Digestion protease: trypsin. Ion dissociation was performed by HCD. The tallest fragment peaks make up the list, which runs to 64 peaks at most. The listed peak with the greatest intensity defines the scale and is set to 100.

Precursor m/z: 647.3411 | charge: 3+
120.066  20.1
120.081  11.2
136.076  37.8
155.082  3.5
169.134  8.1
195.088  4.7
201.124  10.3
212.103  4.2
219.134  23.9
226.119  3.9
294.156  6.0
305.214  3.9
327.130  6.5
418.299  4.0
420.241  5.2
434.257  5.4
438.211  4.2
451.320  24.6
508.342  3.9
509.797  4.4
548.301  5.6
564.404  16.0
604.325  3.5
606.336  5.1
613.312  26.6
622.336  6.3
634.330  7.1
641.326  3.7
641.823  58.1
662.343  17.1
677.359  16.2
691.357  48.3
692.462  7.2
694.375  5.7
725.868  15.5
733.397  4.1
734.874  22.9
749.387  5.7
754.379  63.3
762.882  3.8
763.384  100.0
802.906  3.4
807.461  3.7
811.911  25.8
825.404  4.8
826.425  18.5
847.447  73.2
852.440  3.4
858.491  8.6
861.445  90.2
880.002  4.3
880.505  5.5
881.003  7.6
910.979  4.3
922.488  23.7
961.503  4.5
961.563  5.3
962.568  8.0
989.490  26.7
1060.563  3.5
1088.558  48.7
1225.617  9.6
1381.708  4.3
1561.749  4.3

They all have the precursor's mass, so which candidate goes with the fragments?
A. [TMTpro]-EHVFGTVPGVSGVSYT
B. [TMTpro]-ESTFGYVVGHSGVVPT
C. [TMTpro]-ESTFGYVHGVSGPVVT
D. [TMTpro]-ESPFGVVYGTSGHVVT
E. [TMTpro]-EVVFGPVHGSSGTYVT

Selected: C, [TMTpro]-ESTFGYVHGVSGPVVT. b and y ions with a match: 3 for A, 11 for B, 17 for C, 6 for D and 5 for E.

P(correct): 99%
Annotation: 120.066 = y1 | 120.081 = imm(F) | 136.076 = imm(Y) | 155.082 = internal GP | 195.088 = internal HG | 201.124 = y2-H2O | 219.134 = y2 | 294.156 = internal VHG | 305.214 = whole tag | 434.257 = b1 | 604.325 = b3-H2O | 613.312 = b8++ | 622.336 = b3 | 641.823 = b9++ | 691.357 = b10++ | 725.868 = b11-H2O++ | 734.874 = b11++ | 754.379 = b12-H2O++ | 763.384 = b12++ | 802.906 = b13-H2O++ | 811.911 = b13++ | 826.425 = b5 | 852.440 = b14-H2O++ | 861.445 = b14++ | 910.979 = b15++ | 989.490 = b6 | 1060.563 = a7 | 1088.558 = b7 | 1225.617 = b8 | 1381.708 = b10